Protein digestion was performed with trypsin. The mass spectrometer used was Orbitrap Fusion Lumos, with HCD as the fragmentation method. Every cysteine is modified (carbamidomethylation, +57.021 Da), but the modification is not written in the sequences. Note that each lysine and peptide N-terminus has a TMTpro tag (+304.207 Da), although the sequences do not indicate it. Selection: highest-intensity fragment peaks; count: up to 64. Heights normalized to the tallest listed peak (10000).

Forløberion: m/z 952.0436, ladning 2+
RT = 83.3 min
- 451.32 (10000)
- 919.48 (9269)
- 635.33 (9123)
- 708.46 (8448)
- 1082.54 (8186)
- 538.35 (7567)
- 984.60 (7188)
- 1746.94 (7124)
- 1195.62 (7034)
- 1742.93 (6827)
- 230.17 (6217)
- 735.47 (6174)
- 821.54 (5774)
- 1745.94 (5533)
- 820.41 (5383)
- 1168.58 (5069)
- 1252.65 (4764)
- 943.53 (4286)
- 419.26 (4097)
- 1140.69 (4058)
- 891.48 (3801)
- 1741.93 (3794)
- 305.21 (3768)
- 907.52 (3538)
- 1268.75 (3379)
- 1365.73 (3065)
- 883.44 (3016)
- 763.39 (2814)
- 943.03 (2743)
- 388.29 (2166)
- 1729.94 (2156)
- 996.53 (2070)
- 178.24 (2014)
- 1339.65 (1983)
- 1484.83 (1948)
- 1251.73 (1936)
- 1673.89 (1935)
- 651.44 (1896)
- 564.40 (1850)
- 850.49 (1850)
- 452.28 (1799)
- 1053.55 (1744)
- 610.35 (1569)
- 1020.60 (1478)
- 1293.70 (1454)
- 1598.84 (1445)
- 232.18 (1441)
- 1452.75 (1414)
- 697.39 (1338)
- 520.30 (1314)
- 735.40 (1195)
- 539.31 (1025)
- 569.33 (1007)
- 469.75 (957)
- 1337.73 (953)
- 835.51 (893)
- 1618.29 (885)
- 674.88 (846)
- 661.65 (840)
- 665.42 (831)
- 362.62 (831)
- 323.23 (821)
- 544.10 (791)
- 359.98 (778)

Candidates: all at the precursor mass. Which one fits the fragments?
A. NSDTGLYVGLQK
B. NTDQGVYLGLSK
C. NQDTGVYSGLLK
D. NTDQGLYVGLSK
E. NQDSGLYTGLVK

NTDQGVYLGLSK, option B.

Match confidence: firm, 99%
Ion assignments:
- cleaved tag, 305.21
- b1, 419.26
- y1, 451.32
- b2, 520.30
- y2, 538.35
- b3, 635.33
- y3, 651.44
- y4, 708.46
- a4, 735.40
- b4, 763.39
- b5, 820.41
- y5, 821.54
- a6, 891.48
- b6, 919.48
- parent-H2O++, 943.03
- parent-NH3++, 943.53
- y6, 984.60
- b7, 1082.54
- y8, 1140.69
- b8, 1195.62
- y9-NH3, 1251.73
- b9, 1252.65
- y9, 1268.75
- a10, 1337.73
- b10, 1365.73
- y11, 1484.83